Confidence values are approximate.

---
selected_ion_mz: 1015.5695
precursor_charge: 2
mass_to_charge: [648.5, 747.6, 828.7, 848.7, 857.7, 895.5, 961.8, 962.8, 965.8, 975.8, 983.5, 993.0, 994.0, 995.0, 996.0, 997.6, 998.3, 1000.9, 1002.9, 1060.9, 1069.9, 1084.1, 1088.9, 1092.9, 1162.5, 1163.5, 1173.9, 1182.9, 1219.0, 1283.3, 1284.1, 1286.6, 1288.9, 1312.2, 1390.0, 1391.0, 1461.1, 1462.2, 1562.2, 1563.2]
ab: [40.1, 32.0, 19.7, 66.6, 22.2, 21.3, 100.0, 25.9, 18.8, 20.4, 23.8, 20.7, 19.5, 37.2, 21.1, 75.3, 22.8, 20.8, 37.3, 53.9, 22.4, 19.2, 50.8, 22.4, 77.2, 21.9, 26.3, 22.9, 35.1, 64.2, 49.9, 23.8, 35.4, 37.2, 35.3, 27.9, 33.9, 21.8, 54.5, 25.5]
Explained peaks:
- 648.5: y5
- 747.6: y6 +V
- 848.7: y7 +T
- 961.8: y8 +L
- 1060.9: y9 +V
- 1173.9: y10 +L
- 1288.9: y11 +D
- 1390.0: y12 +T
- 1461.1: y13 +A
- 1562.2: y14 +T
- 857.7: b9
- 1069.9: b11 +LV
- 1182.9: b12 +L
- 962.8: y8 M+1
- 1391.0: y12 M+1
- 1462.2: y13 M+1
- 1563.2: y14 M+1
Top hit: LQAGVTATDLVLTVTQMLR
Match probability: 0.99
Alternatives: -
Mass error: +0.1 ppm
Bond coverage: 10 of 18
Neutral mass: 2029.124 Da

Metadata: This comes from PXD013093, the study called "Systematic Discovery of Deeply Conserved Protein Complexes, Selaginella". The sample derives from Selaginella moellendorffii. Conditions of this sample: run type: fraction series; material: green tissue; extract: native protein extract, size exclusion chromatography; fraction: SEC fraction 20. The proteins underwent trypsin digestion. MS used: Orbitrap Fusion Lumos. Fragment m/z values are accurate only to about 0.5.